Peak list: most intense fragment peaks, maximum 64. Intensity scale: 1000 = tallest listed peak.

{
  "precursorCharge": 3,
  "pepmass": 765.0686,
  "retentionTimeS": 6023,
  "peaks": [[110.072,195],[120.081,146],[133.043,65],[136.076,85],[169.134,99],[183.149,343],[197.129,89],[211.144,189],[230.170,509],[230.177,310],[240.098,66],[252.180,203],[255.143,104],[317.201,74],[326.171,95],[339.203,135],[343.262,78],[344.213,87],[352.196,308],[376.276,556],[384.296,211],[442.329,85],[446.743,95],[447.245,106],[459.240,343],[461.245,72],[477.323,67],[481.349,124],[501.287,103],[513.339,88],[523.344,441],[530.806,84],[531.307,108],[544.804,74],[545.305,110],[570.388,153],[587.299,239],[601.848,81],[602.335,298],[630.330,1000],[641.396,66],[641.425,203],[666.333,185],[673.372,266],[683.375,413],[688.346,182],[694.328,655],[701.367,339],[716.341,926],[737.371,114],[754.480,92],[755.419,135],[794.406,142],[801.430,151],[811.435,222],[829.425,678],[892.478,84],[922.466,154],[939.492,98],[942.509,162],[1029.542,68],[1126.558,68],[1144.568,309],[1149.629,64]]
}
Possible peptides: {"(tmt)-NDQELISDPLQQC(cam)FK(tmt)": 0.99}
Mods: a TMT 6/10/11-plex tag on the N-terminus, carbamidomethylation on C13 and a TMT 6/10/11-plex tag on K15; Elemental formula: C94[13C]8H163N23[15N]2O32S; Theoretical neutral mass: 2292.1826 Da; Error: +0.6 ppm; Intensity explained: 47%; Protein match: Activating signal cointegrator 1 (TRIP4, Q15650); Location: 74-88; Protein's organism: Homo sapiens; Measured neutral mass: 2292.184 Da
Matched peaks: 120.081 imm. F; 133.043 imm. C(cam); 230.170 intact tag; 326.171 DPL internal; 339.203 PLQ internal; 344.213 b1; 376.276 y1; 459.240 b2; 523.344 y2; 587.299 b3; 683.375 y3; 688.346 a4; 716.341 b4; 794.406 y4-NH3; 801.430 a5; 811.435 y4; 829.425 b5; 922.466 y5-NH3; 939.492 y5; 942.509 b6; 1029.542 b7; 1126.558 b8-H2O; 1144.568 b8; 1149.629 y7

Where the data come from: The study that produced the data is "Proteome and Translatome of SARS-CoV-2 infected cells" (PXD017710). Source organism: Homo sapiens. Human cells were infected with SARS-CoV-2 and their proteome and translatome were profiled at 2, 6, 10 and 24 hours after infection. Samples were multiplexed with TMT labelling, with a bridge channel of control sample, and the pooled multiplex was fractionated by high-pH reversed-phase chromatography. Experimental condition: run type: fraction series; material: cells; fraction: 3. The proteins had been digested by trypsin. Acquisition details: instrument Q Exactive HF, fragmentation HCD.